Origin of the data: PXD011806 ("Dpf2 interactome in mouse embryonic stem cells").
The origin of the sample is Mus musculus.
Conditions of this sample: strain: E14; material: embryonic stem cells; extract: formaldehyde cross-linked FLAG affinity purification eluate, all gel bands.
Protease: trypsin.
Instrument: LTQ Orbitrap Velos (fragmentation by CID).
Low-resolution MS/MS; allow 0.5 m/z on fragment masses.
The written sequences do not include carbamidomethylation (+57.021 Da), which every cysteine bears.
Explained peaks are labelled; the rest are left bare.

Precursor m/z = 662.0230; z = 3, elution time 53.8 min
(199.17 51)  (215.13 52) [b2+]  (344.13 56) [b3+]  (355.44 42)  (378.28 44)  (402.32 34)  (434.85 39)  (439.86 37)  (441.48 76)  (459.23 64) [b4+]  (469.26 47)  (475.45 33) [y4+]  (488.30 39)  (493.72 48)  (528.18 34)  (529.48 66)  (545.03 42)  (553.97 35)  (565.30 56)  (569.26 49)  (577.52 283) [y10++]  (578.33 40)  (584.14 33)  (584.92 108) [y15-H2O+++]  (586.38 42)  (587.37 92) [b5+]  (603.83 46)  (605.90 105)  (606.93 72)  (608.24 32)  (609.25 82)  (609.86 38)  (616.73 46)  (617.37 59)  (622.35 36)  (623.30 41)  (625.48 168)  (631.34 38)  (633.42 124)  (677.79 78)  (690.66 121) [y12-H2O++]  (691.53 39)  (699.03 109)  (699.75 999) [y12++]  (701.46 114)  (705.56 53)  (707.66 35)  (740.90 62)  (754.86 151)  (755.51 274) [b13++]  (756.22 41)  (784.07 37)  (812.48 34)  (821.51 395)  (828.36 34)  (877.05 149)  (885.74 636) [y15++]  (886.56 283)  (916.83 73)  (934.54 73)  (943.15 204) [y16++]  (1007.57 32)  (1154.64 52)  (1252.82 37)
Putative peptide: VDEDQPFPAVPKWSIKK
Probability correct: 99%
Modifications: none
Chemical formula: C93H142N22O26
Calculated mass: 1983.0466 Da
Matched intensity: 45%
Bonds covered: 7 of 16
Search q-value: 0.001
Organism: Escherichia coli
Neutral mass: 1983.047 Da
Residues whose order the peaks leave open: P6-F7, P8-W13, S14-K17